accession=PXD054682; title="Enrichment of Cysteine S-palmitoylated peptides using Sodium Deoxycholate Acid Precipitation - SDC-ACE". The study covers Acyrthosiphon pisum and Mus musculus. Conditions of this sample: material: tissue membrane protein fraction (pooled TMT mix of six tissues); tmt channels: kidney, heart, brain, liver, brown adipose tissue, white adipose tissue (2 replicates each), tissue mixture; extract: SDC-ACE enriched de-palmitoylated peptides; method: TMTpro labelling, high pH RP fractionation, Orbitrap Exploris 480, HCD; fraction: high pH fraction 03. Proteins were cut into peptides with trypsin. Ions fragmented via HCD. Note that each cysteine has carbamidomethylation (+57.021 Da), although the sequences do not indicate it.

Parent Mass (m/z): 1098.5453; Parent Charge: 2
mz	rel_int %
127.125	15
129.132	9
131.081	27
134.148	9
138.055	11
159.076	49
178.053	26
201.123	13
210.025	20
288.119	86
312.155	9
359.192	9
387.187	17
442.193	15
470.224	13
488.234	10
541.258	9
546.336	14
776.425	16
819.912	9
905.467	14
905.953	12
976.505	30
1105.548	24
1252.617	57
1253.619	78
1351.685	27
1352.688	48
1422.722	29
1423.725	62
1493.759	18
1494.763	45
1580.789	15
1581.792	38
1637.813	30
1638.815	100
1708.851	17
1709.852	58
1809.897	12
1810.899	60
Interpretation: SAEVTAGSAAVFEAETERSGVK
Est. probability: 99%
Other candidates: none in contention
Modifications: none
Monoisotopic mass: 2195.0706 Da
Error: +2.5 ppm
Share of listed intensity explained: 53%
Bonds covered: 15 of 21
Measured neutral mass: 2195.076 Da
Stretches of unproven order: S1-A2, T16-E17, R18-K22
Ion assignments:
| m/z | ion |
|---|---|
| 288.119 | b3 |
| 1253.619 | y11 13C |
| 1252.617 | y11 |
| 159.076 | b2 |
| 976.505 | y9 |
| 1637.813 | y16 |
| 1422.722 | y13 |
| 1351.685 | y12 |
| 131.081 | a2 |
| 1105.548 | y10 |
| 1493.759 | y14 |
| 387.187 | b4 |
| 1708.851 | y17 |
| 776.425 | y7 |
| 1580.789 | y15 |
| 546.336 | y5 |
| 905.467 | y8 |
| 201.123 | VT internal |
| 470.224 | b5-H2O |
| 1809.897 | y18 |
| 488.234 | b5 |
| 541.258 | b6-H2O |
| 359.192 | a4 |